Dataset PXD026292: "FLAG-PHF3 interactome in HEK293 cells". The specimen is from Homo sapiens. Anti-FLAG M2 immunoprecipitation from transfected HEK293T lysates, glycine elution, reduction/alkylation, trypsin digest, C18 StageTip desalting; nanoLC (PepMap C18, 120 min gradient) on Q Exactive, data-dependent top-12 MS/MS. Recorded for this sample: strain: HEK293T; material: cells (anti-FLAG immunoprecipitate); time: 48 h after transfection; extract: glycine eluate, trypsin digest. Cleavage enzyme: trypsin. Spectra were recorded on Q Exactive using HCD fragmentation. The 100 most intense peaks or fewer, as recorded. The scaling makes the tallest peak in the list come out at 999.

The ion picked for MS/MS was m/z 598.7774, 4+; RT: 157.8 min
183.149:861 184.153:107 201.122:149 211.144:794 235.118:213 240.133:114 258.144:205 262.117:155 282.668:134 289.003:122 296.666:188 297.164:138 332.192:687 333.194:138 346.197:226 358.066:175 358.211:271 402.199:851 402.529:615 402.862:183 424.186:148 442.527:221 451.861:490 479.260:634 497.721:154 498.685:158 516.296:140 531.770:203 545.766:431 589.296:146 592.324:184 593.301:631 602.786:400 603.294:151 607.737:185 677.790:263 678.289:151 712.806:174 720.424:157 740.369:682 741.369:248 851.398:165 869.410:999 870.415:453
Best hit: PLFPHVLC(mmts)HNC(mmts)AVEFNFGQK
Match probability: 0.99
Modified residues: methylthio (MMTS) blocking on C8 and methylthio (MMTS) blocking on C11; Elemental formula: C108H158N28O26S4; Precursor error: +0.8 ppm; Backbone bonds with an ion: 13 of 19; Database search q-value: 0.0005; Measured neutral mass: 2391.080 Da; Order not fixed by the main ion series: P1-L2, P4-H5, L7-H9, G18-K20
Annotation:
183.149	a(2)
184.153	a(2) isotope
211.144	b(2)
235.118	internal-PH
240.133	y(4)++
258.144	y(2)-NH3
262.117	internal-FN
296.666	b(5)++
332.192	y(3)
333.194	y(3) isotope
346.197	b(6)++
358.211	b(3)
402.199	b(10)+++
402.529	b(10)+++ isotope
402.862	b(10)+++ 2nd isotope
451.861	b(11)+++
479.260	y(4)
545.766	b(9)++
592.324	b(5)
593.301	y(5)
602.786	b(10)++
712.806	b(12)++
740.369	y(6)
741.369	y(6) isotope
851.398	y(7)-H2O
869.410	y(7)
870.415	y(7) isotope